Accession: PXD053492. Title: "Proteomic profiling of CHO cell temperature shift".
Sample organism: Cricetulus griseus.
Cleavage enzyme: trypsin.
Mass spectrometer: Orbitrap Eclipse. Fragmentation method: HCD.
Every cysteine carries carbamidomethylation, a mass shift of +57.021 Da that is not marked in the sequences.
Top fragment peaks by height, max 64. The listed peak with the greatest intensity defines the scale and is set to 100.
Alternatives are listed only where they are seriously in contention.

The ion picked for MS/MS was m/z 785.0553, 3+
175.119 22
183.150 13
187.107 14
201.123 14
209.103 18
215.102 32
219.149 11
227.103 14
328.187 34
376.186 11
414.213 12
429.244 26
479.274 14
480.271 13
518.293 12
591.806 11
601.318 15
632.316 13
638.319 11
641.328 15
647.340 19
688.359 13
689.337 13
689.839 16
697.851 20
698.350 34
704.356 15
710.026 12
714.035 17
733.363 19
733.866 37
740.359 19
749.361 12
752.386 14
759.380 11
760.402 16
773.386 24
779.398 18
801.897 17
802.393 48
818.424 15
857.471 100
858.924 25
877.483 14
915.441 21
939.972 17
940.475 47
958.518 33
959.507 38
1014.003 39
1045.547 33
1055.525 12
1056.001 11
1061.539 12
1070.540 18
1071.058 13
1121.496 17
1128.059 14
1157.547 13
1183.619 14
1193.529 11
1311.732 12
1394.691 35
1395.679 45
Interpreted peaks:
y1: 175.119
a2: 187.107
internal HA: 209.103
b2: 215.102
b3: 328.187
internal DLF: 376.186
internal YLH: 414.213
y7^2+: 429.244
y4: 518.293
y10^2+: 591.806
b5: 638.319
y5: 647.340
b12-H2O^2+: 689.337
b12-H2O^2+ M+1: 689.839
y12^2+: 697.851
b12^2+: 698.350
y13^2+: 733.363
precursor-NH3^3+: 779.398
y14^2+: 801.897
y7: 857.471
y16^2+: 939.972
y8: 958.518
b8: 959.507
y9: 1045.547
y18-NH3^2+: 1061.539
y12: 1394.691
b12: 1395.679
Peptide call: VDLFYLHAPDHSTPIEETLR (high)
Monoisotopic mass: 2352.1750 Da
Precursor error: -13.1 ppm
Explained intensity: 51%
Measured neutral mass: 2352.144 Da
Order not shown by the fragments: V1-D2, P9-D10, P14-I15, E17-L19